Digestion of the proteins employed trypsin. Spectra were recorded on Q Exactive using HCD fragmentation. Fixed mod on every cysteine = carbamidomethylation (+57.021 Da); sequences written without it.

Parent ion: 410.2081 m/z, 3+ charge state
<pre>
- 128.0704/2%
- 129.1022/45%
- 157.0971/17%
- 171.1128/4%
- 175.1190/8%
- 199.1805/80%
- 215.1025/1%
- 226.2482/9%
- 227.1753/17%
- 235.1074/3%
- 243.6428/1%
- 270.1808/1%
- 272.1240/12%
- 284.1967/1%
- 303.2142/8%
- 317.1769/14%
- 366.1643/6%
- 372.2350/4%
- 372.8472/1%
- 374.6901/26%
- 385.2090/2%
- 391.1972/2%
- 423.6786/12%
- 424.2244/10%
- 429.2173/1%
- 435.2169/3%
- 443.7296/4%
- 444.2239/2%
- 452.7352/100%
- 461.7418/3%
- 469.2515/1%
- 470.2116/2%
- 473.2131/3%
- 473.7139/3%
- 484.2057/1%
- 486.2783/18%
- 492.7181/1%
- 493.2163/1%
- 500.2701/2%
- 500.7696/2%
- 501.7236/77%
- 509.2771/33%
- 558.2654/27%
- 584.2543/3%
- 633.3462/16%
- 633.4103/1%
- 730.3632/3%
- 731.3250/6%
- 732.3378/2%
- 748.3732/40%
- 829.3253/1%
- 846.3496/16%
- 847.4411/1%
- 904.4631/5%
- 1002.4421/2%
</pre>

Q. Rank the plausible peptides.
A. IIGVDFNS(+79.97)KR (prob. 99%)

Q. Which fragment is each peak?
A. 175.1190 -> y1+, 303.2142 -> y2+, 470.2116 -> y3+, 584.2543 -> y4+, 731.3250 -> y5+, 366.1643 -> y5++, 846.3496 -> y6+, 423.6786 -> y6++, 473.2131 -> y7++, 1002.4421 -> y8+, 501.7236 -> y8++, 558.2654 -> y9++, 227.1753 -> b2+, 284.1967 -> b3+, 372.2350 -> y3-H3PO4+, 486.2783 -> y4-H3PO4+, 243.6428 -> y4-H3PO4++, 633.3462 -> y5-H3PO4+, 317.1769 -> y5-H3PO4++, 748.3732 -> y6-H3PO4+, 829.3253 -> y6-NH3+, 374.6901 -> y6-H3PO4++, 847.4411 -> y7-H3PO4+, 424.2244 -> y7-H3PO4++, 904.4631 -> y8-H3PO4+, 452.7352 -> y8-H3PO4++, 492.7181 -> y8-H2O++, 509.2771 -> y9-H3PO4++, 199.1805 -> a2+, 129.1022 -> int(GV-CO), 157.0971 -> int(GV), 171.1128 -> int(IG), 215.1025 -> int(VD), 270.1808 -> int(IGV), 272.1240 -> int(GVD), 385.2090 -> int(IGVD), 473.7139 -> y7++ 13C, 493.2163 -> y8-H2O++ 13C

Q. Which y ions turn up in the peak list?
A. y1, y2, y3, y4, y5, y6, y7, y8 and y9.

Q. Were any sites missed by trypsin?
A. Missed cleavages: 1; C-terminal to K9.

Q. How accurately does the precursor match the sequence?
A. Theory gives m/z 410.2077; the error is then +1.0 ppm.

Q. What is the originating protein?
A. Alcohol dehydrogenase class-P (ADH1, P06525), residues 222 to 231; the same sequence is also encoded elsewhere (other genes: 3).